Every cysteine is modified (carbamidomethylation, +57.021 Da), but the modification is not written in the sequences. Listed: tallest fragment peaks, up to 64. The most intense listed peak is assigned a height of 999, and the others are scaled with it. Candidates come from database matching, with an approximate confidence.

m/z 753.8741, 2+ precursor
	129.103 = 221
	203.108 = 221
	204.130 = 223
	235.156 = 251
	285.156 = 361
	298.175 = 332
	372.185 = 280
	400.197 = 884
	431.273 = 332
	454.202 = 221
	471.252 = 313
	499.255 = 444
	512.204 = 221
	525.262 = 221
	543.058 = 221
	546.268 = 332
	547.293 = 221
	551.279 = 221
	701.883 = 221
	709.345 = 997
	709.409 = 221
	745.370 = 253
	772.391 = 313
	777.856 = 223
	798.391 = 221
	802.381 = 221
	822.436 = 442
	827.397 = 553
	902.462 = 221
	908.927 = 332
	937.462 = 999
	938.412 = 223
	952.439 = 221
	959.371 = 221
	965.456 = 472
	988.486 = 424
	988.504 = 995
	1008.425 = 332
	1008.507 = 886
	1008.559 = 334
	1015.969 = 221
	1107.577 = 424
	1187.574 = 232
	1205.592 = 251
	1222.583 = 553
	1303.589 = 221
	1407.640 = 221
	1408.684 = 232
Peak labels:
m/z 204.13: y2 +GK
m/z 709.35: y7
m/z 822.44: y8 +I
m/z 937.46: y9 +D
m/z 1008.51: y10 +A
m/z 1107.58: y11 +V
m/z 1222.58: y12 +D
m/z 285.16: b3 +VGQ
m/z 499.26: b5 +DV
m/z 798.39: b8 +ADI
m/z 1205.59: y12-NH3
m/z 129.10: a2
m/z 745.37: prec-NH3(2+)
Top hit: VGQDVADIYDAGVGK (confidence 0.99)
Theoretical neutral mass: 1505.7362 Da
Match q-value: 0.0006
From protein: Annexin (T265_08893, A0A074Z7L5)
Residues: 207-221
Order not shown by the fragments: V1-Q3, Y9-V13, G14-K15

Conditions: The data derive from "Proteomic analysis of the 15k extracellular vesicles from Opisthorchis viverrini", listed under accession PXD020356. Derived from Opisthorchis viverrini. 15k EVs trypsin-shaved for surface peptides; sonicated to release cargo; pellet solubilised in Triton X-100/SDS for membrane proteins; SDS-PAGE in-gel digestion; Zip-Tip desalting; nanoLC C18 3-40% acetonitrile gradient; TripleTOF 6600 positive-mode IDA. The sample: material: extracellular vesicles pelleting at 15,000 g (microvesicles); extract: EV cargo (luminal) proteins. Enzymatic digestion was performed using trypsin. Data were collected on TripleTOF 6600.